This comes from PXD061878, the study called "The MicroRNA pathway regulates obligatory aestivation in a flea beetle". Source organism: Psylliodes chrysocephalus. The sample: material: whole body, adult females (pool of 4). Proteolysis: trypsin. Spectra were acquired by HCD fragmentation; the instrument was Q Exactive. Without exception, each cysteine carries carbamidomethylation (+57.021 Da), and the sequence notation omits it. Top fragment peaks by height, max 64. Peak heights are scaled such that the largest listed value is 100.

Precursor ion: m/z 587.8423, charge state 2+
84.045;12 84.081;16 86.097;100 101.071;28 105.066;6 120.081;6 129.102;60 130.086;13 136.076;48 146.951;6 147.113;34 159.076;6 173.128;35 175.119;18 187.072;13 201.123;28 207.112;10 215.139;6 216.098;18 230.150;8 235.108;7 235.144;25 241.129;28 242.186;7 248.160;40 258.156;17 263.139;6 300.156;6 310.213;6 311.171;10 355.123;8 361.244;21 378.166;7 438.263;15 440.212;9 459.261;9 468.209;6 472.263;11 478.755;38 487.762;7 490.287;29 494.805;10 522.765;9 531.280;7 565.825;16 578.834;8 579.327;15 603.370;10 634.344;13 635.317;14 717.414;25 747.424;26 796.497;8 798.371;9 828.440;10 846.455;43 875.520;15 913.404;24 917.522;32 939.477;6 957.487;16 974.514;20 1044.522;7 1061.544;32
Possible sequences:
1. DALKLEASVTK, 0.90
Theoretical neutral mass: 1173.6605 Da | Error: +8.1 ppm | Backbone bonds with an ion: 7 of 10 | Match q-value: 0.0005 | From protein: Ferritin (PSYICH_LOCUS2636, A0A9P0CF50) | Protein positions: 132-142 | Taxon: Psylliodes chrysocephalus | Observed mass: 1173.670 Da | Stretches of unproven order: D1-A2, E6-S8
Peak identities: immonium E-H2O (84.045); immonium K-NH3 (84.081); immonium L/I (86.097); y1-H2O (129.102); y1-NH3 (130.086); y1 (147.113); a2 (159.076); b2 (187.072); y2-H2O (230.150); y2 (248.160); b3 (300.156); y8^2 (438.263); y9^2 (494.805); parent-H2O^2 (578.834); parent-NH3^2 (579.327); y6 (634.344); y7 (747.424); b8 (828.440); y8 (875.520)